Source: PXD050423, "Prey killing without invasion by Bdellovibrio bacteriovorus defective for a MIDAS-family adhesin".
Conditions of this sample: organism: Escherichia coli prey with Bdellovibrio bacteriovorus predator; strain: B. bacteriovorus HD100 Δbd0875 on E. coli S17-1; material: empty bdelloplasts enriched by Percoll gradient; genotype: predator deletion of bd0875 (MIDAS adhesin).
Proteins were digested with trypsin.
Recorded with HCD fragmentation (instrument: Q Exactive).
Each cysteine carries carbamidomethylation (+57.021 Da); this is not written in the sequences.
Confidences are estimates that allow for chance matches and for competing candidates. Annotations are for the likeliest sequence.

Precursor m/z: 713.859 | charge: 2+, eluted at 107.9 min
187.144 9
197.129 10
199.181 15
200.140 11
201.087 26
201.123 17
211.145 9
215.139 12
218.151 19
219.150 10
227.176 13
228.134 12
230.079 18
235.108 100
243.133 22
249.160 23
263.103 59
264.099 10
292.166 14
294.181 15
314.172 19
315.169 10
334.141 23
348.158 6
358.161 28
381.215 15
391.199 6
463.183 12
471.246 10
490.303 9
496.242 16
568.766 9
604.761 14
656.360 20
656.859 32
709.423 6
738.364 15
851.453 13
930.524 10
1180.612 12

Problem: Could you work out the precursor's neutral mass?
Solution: Evaluating 2 × (m/z − 1.00728) gives 1425.703 Da.

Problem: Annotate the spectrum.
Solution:
int(LL-CO)	199.181
y2-H2O	200.140
int(AE)	201.087
y2-NH3	201.123
int(EL-CO)	215.139
y2	218.151
int(LL)	227.176
a2	235.108
int(EL)	243.133
b2	263.103
int(YK)	292.166
int(AEL)	314.172
b3	334.141
int(FAE)	348.158
int(LED)	358.161
y3	381.215
b4	463.183
int(LLED)	471.246
y4	496.242
y6	738.364
y7	851.453

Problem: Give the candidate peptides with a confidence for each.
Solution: {"DFAELLLEDYKA": "near certain"}